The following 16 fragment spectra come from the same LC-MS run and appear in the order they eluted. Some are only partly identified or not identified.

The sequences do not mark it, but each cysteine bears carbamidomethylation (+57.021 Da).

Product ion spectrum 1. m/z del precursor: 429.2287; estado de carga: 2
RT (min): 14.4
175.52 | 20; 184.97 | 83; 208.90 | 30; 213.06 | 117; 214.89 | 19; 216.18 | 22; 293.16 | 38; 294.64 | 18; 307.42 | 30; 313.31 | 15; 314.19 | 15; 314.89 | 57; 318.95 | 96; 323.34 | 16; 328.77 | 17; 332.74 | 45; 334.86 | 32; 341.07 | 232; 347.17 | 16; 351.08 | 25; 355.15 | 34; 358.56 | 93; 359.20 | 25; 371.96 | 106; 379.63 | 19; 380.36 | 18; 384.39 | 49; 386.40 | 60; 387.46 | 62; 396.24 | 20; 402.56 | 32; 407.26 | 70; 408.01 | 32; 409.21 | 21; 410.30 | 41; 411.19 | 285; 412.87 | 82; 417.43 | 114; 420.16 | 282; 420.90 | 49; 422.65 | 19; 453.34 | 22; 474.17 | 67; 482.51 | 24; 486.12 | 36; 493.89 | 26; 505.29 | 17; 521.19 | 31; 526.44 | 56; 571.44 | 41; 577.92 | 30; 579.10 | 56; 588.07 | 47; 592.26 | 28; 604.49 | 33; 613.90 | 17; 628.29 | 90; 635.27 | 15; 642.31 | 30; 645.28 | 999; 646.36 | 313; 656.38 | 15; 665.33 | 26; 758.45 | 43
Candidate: VIGNSPDR
P(correct): 80%
Competing matches: VLGNSPDR 20%
I/L variants: identical fragment masses.
Identified fragments (first sequence): 645.28 [y6]; 646.36 [y6 iso1]; 420.16 [parent-H2O²⁺]; 213.06 [b2]; 628.29 [y6-NH3]; 184.97 [a2]; 474.17 [y4]; 384.39 [b4]; 758.45 [y7]; 665.33 [b7-H2O]; 453.34 [b5-H2O]

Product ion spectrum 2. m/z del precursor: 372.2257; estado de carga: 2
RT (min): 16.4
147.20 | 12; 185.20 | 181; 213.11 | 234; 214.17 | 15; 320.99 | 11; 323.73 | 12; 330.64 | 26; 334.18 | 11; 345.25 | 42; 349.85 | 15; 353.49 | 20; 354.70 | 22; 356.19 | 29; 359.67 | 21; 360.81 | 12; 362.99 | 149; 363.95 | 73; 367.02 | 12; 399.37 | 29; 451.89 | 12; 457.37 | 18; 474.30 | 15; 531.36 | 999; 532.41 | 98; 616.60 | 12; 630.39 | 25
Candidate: IVGEVAR
P(correct): 98%
Competing matches: n/a
Cleavages seen: 3 of 6 | Organism: Trypanosoma brucei | Order not fixed by the main ion series: G3-E4, V5-R7
Identified fragments: 531.36 [y5]; 213.11 [b2]; 185.20 [a2]; 362.99 [parent-H2O²⁺]; 532.41 [y5 iso1]; 345.25 [y3]; 399.37 [b4]; 630.39 [y6]

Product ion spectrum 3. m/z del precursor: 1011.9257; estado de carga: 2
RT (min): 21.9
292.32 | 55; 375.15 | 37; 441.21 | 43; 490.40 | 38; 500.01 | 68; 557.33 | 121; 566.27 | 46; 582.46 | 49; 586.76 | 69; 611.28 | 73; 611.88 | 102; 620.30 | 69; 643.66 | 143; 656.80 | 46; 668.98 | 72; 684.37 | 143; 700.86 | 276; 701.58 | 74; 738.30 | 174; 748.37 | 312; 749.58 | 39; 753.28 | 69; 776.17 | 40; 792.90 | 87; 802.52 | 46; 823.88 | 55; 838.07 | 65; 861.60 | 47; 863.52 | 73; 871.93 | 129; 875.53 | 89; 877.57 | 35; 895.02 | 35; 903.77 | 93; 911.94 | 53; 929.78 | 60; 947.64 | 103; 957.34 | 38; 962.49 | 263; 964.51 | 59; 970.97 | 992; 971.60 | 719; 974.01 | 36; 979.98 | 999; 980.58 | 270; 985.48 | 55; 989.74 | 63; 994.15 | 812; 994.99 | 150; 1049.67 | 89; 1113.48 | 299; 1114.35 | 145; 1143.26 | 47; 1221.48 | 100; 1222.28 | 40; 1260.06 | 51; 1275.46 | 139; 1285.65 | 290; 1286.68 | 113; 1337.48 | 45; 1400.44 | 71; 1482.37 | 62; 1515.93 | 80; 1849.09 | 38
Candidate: ESGFSDDGDYSDKNM[+15.9949]IAR
P(correct): 99%
Competing matches: n/a
Cleavages seen: 9 of 17 | Organism: Trypanosoma brucei | Order not fixed by the main ion series: F4-D6, G8-D9, Y10-S11, N14-R18
Identified fragments: 748.37 [y6]; 1113.48 [y9]; 1285.65 [y11]; 700.86 [y12²⁺]; 738.30 [b7]; 1114.35 [y9 iso1]; 643.66 [y11²⁺]; 1275.46 [b12]; 557.33 [y9²⁺]; 1286.68 [y11 iso1]; 947.64 [y17²⁺]; 903.77 [y16²⁺]; 875.53 [y15²⁺]; 792.90 [y14-H2O²⁺]; 863.52 [y7]; 620.30 [y5]; 895.02 [y16-H2O²⁺]

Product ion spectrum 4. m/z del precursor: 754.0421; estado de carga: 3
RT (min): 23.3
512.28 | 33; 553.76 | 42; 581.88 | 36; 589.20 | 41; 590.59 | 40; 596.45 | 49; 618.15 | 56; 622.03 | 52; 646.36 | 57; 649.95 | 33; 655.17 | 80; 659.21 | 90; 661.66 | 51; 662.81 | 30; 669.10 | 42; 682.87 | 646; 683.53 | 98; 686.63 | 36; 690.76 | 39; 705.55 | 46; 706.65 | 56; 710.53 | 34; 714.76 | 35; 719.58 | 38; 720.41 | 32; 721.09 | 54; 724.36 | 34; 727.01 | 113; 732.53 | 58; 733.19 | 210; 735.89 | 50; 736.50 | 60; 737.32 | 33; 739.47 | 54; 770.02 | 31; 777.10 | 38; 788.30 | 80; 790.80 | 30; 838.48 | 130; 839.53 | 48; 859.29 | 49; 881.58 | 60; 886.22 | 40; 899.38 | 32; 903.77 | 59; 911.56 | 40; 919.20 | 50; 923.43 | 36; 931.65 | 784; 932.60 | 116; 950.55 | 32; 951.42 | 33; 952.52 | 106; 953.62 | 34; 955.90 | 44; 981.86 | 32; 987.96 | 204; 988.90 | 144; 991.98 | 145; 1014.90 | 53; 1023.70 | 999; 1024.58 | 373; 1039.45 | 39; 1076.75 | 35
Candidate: TIALGETHQSAQAAGWM[+15.9949]SEKK
P(correct): 90%
Competing matches: n/a
Cleavages seen: 7 of 20 | Organism: Trypanosoma brucei | Order not fixed by the main ion series: T1-I2, G5-E6, H8-A13, G15-K21
Identified fragments: 1023.70 [y9 or y19²⁺]; 931.65 [y17²⁺]; 682.87 [y19³⁺]; 987.96 [y18²⁺]; 838.48 [y15²⁺]; 952.52 [y8]; 659.21 [y18³⁺]; 655.17 [b13²⁺]; 881.58 [y7]; 686.63 [b7]; 953.62 [y8 iso1]

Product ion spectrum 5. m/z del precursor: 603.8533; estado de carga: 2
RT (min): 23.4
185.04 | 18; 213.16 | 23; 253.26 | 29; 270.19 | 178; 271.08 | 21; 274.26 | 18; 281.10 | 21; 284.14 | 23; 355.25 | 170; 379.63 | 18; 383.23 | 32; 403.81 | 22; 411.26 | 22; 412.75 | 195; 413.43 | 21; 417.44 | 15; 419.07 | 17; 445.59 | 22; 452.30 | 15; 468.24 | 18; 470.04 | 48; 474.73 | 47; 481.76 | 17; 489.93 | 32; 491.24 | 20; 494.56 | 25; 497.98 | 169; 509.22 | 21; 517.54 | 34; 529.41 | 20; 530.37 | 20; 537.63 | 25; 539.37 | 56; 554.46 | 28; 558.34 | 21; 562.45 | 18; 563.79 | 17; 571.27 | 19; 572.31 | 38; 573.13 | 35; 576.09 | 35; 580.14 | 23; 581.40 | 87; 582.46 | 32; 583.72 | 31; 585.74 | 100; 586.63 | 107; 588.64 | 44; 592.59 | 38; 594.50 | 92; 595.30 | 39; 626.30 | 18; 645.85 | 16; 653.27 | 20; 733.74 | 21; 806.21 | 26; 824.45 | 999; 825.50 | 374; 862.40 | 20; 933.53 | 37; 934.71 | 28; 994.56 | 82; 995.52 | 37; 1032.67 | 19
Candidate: VIGLPTSQHVR
P(correct): 99%
Competing matches: n/a
Cleavages seen: 8 of 10 | Order not fixed by the main ion series: P5-T6, V10-R11
Identified fragments: 824.45 [y7]; 825.50 [y7 iso1]; 412.75 [y7²⁺]; 270.19 [b3]; 355.25 [a4]; 497.98 [y9²⁺]; 581.40 [b6]; 994.56 [y9]; 539.37 [y4]; 995.52 [y9 iso1]; 933.53 [b9]; 383.23 [b4]; 582.46 [b6 iso1]; 554.46 [y10²⁺]; 934.71 [b9 iso1]; 213.16 [b2]; 411.26 [y3]

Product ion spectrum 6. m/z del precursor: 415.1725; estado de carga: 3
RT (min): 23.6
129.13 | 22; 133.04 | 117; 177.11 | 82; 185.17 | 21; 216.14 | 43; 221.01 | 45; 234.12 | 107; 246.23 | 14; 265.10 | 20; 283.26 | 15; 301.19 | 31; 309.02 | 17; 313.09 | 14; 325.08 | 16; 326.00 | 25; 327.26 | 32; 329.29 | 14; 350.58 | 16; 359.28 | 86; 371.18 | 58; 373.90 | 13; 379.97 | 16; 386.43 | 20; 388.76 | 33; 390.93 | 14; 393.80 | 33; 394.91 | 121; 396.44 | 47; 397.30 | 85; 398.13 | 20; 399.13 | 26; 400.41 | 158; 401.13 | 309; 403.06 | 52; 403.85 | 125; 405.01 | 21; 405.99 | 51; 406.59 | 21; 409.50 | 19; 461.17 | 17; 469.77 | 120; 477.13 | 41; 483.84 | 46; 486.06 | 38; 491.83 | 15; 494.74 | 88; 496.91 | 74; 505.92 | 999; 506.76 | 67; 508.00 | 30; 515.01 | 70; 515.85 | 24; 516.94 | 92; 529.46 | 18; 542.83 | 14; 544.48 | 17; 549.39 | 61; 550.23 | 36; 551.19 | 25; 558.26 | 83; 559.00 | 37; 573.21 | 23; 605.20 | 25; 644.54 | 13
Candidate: IDM[+15.9949]TESDDSSK
P(correct): 90%
Competing matches: n/a
Cleavages seen: 2 of 10 | Organism: Trypanosoma brucei | Order not fixed by the main ion series: I1-T4, E5-S9, S10-K11
Identified fragments: 505.92 [b9²⁺]; 234.12 [y2]; 216.14 [y2-H2O]; 477.13 [b4]; 129.13 [y1-H2O]

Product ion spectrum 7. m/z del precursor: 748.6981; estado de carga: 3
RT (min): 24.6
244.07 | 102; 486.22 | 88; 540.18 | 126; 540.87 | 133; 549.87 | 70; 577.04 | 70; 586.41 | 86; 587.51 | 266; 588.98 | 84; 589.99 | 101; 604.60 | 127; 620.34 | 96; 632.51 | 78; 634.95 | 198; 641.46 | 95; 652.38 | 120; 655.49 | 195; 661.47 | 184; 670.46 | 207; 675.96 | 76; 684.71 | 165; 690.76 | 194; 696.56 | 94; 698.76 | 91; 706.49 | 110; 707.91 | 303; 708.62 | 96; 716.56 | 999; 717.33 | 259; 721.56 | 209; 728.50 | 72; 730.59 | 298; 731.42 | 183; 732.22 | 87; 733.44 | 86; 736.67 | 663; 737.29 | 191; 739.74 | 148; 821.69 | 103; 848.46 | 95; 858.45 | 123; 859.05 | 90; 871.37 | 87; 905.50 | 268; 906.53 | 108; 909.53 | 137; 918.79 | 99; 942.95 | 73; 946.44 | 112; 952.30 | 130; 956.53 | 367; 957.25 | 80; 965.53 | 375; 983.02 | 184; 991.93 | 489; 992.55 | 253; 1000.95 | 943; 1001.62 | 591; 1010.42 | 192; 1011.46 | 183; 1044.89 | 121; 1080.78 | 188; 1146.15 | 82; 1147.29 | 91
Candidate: KVDGSVM[+15.9949]ALYGTTGEESTSAPK
P(correct): 90%
Competing matches: n/a
Cleavages seen: 7 of 21 | Organism: Trypanosoma brucei | Order not fixed by the main ion series: K1-V6, M7-Y10, G11-T13, E15-S17, T18-S19, P21-K22
Identified fragments: 1000.95 [b20²⁺]; 991.93 [b20-H2O²⁺]; 965.53 [b19²⁺]; 956.53 [b19-H2O²⁺]; 905.50 [y9]; 670.46 [b13²⁺]; 661.47 [b13-H2O²⁺]; 540.87 [b10²⁺]; 906.53 [y9 iso1]; 244.07 [y2]; 848.46 [y8]; 698.76 [b14²⁺]; 486.22 [y5-NH3]; 871.37 [b17²⁺]; 586.41 [b6]

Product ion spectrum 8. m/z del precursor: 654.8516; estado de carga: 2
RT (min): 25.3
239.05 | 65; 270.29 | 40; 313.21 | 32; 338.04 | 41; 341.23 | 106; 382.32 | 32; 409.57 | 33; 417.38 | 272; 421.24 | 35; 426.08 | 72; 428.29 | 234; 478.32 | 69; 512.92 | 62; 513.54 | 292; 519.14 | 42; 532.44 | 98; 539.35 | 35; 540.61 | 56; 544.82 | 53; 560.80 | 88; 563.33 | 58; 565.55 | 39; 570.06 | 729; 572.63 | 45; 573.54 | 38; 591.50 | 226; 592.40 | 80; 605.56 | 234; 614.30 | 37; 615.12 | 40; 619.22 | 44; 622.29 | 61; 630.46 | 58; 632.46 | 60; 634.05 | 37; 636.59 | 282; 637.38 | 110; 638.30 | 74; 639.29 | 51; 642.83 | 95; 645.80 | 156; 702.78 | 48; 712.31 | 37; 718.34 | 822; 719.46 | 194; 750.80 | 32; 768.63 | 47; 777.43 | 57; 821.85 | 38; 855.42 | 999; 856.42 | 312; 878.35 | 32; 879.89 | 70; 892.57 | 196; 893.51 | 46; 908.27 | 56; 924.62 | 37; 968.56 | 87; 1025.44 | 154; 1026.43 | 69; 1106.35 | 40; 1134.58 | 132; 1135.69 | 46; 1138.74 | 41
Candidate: VALGIHGEDLER
P(correct): 99%
Competing matches: n/a
Cleavages seen: 9 of 11 | Organism: Trypanosoma brucei | Order not fixed by the main ion series: G7-E8, L10-E11
Identified fragments: 855.42 [y7]; 718.34 [y6]; 570.06 [y10²⁺]; 856.42 [y7 iso1]; 513.54 [y9²⁺]; 417.38 [y3]; 605.56 [y11²⁺]; 428.29 [y7²⁺]; 591.50 [b6]; 892.57 [b9]; 719.46 [y6 iso1]; 645.80 [parent-H2O²⁺]; 1025.44 [y9]; 1134.58 [b11]; 341.23 [b4]; 532.44 [y4]; 560.80 [y10-H2O²⁺]; 968.56 [y8]; 592.40 [b6 iso1]; 1026.43 [y9 iso1]; 630.46 [b7-H2O]; 777.43 [b8]; 1135.69 [b11 iso1]; 893.51 [b9 iso1]; 1138.74 [y10]; 313.21 [a4]

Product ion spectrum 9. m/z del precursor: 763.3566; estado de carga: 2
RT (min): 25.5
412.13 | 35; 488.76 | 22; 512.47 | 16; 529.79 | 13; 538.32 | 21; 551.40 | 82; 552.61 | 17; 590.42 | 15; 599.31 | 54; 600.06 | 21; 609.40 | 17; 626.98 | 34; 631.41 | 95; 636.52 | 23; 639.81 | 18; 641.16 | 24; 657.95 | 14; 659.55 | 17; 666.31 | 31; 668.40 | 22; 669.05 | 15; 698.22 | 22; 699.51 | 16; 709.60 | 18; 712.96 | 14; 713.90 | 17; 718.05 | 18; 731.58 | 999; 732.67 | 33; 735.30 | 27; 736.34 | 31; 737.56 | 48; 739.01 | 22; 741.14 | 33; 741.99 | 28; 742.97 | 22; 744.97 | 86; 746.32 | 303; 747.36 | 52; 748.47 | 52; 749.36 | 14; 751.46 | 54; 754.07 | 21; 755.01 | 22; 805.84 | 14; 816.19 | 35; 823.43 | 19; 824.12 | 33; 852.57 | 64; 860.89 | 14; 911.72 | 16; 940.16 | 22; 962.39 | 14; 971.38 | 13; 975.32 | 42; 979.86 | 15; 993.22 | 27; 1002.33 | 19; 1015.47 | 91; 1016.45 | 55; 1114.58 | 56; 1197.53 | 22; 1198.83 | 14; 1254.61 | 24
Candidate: TYM[+15.9949]VYDADKFTR
P(correct): 90%
Competing matches: n/a
Cleavages seen: 7 of 11 | Organism: Trypanosoma brucei | Order not fixed by the main ion series: T1-Y2, K9-R12
Identified fragments: 631.41 [y10²⁺]; 1015.47 [y8]; 551.40 [y4]; 852.57 [y7]; 1114.58 [y9]; 1016.45 [y8 iso1]; 737.56 [y6]; 975.32 [b8]; 412.13 [b3]; 666.31 [y5]

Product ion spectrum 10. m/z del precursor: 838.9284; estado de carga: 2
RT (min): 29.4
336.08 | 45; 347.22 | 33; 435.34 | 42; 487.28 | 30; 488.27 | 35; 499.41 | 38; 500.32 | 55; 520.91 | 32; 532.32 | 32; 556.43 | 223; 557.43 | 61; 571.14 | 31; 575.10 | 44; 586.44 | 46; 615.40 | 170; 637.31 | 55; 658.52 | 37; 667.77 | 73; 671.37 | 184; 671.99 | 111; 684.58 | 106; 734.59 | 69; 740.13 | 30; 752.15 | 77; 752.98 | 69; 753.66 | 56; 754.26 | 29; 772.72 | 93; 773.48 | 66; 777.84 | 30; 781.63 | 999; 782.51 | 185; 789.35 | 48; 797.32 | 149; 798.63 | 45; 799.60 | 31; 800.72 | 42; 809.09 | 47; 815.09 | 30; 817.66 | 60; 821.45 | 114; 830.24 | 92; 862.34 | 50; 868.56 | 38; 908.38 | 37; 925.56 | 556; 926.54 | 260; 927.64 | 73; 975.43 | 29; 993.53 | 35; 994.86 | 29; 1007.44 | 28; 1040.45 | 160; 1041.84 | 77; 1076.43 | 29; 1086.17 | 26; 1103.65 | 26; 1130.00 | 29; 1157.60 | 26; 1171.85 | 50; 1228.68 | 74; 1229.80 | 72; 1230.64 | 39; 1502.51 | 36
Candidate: DGYLGMDGALQGPVKR
P(correct): 99%
Competing matches: n/a
Cleavages seen: 11 of 15 | Organism: Trypanosoma brucei | Order not fixed by the main ion series: G2-Y3, P13-R16
Identified fragments: 781.63 [y15²⁺]; 925.56 [y9]; 926.54 [y9 iso1]; 556.43 [y5]; 671.37 [y13²⁺]; 1040.45 [y10]; 797.32 [y7]; 684.58 [y6]; 772.72 [y15-H2O²⁺]; 830.24 [parent-H2O²⁺]; 1228.68 [y12]; 1229.80 [y12 iso1]; 557.43 [y5 iso1]; 637.31 [b6]; 862.34 [b9-H2O]; 586.44 [y11²⁺]; 336.08 [b3]; 499.41 [y4]; 868.56 [y8]; 488.27 [b5-H2O]; 993.53 [b10]; 520.91 [y10²⁺]; 975.43 [b10-H2O]

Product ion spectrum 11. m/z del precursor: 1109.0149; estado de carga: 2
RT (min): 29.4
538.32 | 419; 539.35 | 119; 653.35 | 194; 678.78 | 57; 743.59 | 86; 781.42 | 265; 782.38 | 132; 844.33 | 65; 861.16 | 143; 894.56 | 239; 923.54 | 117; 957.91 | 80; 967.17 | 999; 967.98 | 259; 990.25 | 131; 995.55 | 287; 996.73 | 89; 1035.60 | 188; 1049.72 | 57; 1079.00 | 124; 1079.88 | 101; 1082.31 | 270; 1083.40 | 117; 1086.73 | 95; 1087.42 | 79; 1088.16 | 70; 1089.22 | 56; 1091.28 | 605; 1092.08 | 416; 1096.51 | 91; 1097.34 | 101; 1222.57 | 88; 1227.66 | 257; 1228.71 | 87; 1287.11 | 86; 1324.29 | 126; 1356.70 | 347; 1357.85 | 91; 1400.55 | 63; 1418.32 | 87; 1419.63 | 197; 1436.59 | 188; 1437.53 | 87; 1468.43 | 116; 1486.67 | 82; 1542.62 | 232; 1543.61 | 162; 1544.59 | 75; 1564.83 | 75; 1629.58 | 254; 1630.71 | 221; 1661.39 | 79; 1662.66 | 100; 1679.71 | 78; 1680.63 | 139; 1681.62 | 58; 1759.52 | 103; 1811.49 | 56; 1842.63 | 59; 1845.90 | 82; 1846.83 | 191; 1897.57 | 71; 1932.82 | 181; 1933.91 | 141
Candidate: FHSSESGEEMTTLKDYVTR
P(correct): 99%
Competing matches: n/a
Cleavages seen: 14 of 18 | Organism: Trypanosoma brucei | Order not fixed by the main ion series: S4-S6, V17-R19
Identified fragments: 967.17 [y17²⁺]; 538.32 [y4]; 1356.70 [y11]; 995.55 [y8]; 781.42 [y6]; 1227.66 [y10]; 894.56 [y7]; 1542.62 [y13]; 653.35 [y5]; 1035.60 [y18²⁺]; 1436.59 [b13]; 1932.82 [y17]; 1543.61 [y13 iso1]; 1933.91 [y17 iso1]; 782.38 [y6 iso1]; 990.25 [b9]; 539.35 [y4 iso1]; 923.54 [y16²⁺]; 1662.66 [b15-NH3]; 1357.85 [y11 iso1]; 1096.51 [y9]; 996.73 [y8 iso1]; 1222.57 [b11]; 1228.71 [y10 iso1]; 1437.53 [b13 iso1]; 743.59 [y12²⁺]; 1845.90 [y16]; 957.91 [y17-H2O²⁺]; 1679.71 [b15]; 1564.83 [b14]; 844.33 [b8-NH3]; 1842.63 [b16]; 678.78 [y11²⁺]

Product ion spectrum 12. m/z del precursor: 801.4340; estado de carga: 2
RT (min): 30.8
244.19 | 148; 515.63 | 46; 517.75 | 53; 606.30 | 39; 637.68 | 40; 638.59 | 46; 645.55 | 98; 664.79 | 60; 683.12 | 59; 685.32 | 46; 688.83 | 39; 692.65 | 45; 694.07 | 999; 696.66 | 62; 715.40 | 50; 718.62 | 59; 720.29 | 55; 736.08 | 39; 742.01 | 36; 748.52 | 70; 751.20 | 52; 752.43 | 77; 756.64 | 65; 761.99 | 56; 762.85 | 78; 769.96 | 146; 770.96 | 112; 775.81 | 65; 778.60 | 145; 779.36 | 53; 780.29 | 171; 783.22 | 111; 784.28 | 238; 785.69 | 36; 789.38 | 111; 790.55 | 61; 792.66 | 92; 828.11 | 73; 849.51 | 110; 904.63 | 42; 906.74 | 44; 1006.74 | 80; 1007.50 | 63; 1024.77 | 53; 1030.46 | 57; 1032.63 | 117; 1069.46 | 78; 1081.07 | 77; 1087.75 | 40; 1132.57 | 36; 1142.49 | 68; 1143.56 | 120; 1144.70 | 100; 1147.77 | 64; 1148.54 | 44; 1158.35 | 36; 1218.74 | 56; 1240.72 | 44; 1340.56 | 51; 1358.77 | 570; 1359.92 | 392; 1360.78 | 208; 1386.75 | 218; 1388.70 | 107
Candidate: SQPAADAIKFTLDPK
P(correct): 90%
Competing matches: n/a
Cleavages seen: 7 of 14 | Organism: Trypanosoma brucei | Order not fixed by the main ion series: S1-Q2, A7-K9, F10-D13, P14-K15
Identified fragments: 694.07 [y13²⁺]; 1358.77 [b13]; 1359.92 [b13 iso1]; 1386.75 [y13]; 244.19 [y2]; 1032.63 [y9]; 645.55 [y12²⁺]; 792.66 [parent-H2O²⁺]; 1147.77 [y10]; 1218.74 [y11]; 720.29 [y6]; 1340.56 [b13-H2O]

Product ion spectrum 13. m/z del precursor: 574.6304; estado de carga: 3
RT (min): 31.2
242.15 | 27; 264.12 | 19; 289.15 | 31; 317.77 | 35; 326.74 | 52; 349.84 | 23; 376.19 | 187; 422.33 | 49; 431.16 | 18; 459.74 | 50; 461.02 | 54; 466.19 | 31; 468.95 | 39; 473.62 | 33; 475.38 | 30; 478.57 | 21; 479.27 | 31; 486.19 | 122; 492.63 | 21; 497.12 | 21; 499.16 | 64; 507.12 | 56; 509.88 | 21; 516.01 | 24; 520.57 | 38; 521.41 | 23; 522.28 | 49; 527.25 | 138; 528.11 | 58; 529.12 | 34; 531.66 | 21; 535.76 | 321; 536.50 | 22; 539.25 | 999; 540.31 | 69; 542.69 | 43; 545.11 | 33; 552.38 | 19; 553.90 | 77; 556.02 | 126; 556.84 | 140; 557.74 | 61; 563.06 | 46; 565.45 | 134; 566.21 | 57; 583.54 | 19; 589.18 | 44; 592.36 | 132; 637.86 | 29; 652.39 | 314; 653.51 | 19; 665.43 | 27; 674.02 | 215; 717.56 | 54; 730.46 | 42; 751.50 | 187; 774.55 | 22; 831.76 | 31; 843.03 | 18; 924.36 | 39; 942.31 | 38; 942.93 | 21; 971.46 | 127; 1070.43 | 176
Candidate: unassigned

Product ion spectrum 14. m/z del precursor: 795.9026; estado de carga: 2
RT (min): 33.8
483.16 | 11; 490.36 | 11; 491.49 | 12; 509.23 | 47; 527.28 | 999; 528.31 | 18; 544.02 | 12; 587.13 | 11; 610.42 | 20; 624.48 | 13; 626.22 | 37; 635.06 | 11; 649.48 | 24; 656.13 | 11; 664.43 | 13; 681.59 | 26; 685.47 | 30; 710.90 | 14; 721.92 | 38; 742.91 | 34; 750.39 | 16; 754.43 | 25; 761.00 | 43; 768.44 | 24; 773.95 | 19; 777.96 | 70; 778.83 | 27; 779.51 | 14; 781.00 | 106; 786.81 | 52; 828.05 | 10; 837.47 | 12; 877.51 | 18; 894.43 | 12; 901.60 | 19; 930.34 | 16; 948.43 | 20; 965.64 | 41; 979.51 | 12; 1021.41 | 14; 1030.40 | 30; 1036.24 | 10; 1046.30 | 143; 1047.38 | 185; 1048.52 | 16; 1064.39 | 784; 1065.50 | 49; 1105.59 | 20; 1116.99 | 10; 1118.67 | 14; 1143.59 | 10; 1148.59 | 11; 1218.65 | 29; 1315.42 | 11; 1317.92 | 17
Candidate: GIENFEFGAVPPGTR
P(correct): 99%
Competing matches: n/a
Cleavages seen: 4 of 14 | Organism: Trypanosoma brucei | Order not fixed by the main ion series: G1-F5, E6-F7, G8-A9, P11-R15
Identified fragments: 527.28 [y5]; 1064.39 [b10]; 1047.38 [b10-NH3]; 1046.30 [b10-H2O]; 786.81 [parent-H2O²⁺]; 1065.50 [b10 iso1]; 509.23 [y5-H2O]; 626.22 [y6]; 1030.40 [y10]; 754.43 [y8]; 948.43 [b9-NH3]; 528.31 [y5 iso1]; 1048.52 [b10-NH3 iso1]

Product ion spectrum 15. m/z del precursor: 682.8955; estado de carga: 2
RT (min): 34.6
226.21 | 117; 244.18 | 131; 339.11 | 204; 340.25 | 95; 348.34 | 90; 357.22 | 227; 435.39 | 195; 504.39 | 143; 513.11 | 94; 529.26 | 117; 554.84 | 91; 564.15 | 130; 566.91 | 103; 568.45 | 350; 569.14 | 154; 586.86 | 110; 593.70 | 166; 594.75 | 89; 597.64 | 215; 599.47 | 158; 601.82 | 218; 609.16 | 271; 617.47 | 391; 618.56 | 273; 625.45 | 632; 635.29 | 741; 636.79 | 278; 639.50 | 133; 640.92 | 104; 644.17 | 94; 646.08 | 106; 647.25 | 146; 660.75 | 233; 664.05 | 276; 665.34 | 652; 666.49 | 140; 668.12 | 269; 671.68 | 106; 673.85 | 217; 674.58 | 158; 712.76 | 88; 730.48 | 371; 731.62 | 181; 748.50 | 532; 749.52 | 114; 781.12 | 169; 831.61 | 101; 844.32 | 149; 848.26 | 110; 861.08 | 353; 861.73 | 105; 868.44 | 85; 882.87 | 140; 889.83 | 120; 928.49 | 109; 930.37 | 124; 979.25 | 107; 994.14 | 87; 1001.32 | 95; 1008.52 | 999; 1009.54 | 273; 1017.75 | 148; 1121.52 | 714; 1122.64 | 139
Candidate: DKIFLLSLSSNK
P(correct): 99%
Competing matches: n/a
Cleavages seen: 8 of 11 | Organism: Trypanosoma brucei | Order not fixed by the main ion series: S7-L8, S10-K12
Identified fragments: 1008.52 [y9]; 635.29 [y6]; 1121.52 [y10]; 625.45 [y11²⁺]; 748.50 [y7]; 617.47 [b5]; 730.48 [b6]; 1009.54 [y9 iso1]; 357.22 [b3]; 673.85 [parent-H2O²⁺]; 339.11 [b3-H2O]; 435.39 [y4]; 731.62 [b6 iso1]; 599.47 [b5-H2O]; 1017.75 [b9]; 504.39 [b4]; 1122.64 [y10 iso1]; 244.18 [b2]; 226.21 [b2-H2O]; 749.52 [y7 iso1]; 348.34 [y3]

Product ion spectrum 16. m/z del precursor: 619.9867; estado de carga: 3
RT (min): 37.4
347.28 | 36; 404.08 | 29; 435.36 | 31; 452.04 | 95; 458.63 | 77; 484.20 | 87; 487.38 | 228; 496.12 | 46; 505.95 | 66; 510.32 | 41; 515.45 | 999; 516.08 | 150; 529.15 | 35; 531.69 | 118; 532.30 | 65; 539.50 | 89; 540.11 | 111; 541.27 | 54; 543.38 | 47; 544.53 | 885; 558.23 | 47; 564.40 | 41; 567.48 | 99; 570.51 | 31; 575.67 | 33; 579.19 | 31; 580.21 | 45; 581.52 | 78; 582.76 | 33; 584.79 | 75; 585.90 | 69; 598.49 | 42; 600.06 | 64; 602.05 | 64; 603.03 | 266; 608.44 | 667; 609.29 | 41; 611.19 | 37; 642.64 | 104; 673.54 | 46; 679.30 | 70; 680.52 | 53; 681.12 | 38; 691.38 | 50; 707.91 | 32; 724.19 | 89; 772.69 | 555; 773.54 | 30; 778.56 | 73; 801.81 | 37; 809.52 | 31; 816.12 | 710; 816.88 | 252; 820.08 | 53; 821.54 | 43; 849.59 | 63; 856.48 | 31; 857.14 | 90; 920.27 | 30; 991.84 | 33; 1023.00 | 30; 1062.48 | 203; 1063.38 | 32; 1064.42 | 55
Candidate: QVSPYDFTAAVAGEFKK
P(correct): 99%
Competing matches: n/a
Cleavages seen: 7 of 16 | Organism: Trypanosoma brucei | Order not fixed by the main ion series: Q1-V2, D6-A9, V11-A12, G13-K17
Identified fragments: 515.45 [y14³⁺]; 544.53 [y15³⁺]; 816.12 [y15²⁺]; 608.44 [y5]; 772.69 [y14²⁺]; 1062.48 [b10-H2O]; 531.69 [b10-H2O²⁺]; 642.64 [y12²⁺]; 452.04 [y9-H2O²⁺]; 724.19 [y13²⁺]; 778.56 [y7]; 849.59 [y8]; 609.29 [y5 iso1]; 1063.38 [b10-H2O iso1]

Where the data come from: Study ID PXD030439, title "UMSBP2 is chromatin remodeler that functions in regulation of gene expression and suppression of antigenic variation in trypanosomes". The sample analysed here came from Trypanosoma brucei. The study examines whether the Trypanosoma brucei zinc-finger protein UMSBP2 acts as a chromatin remodeler. Proteins binding UMSBP2 were captured from cell lysate on an affinity column carrying UMSBP2, eluted with high salt, separated by SDS-PAGE, and gel bands were identified by LC-MS/MS. Sample details: material: cell lysate; treatment: affinity pull-down with TbUMSBP2 bait; extract: high-salt eluate, SDS-PAGE gel band, tryptic digest. Protease: trypsin. The instrument in this experiment was LTQ Orbitrap; ions were fragmented by CID. Fragment m/z values are accurate only to about 0.5.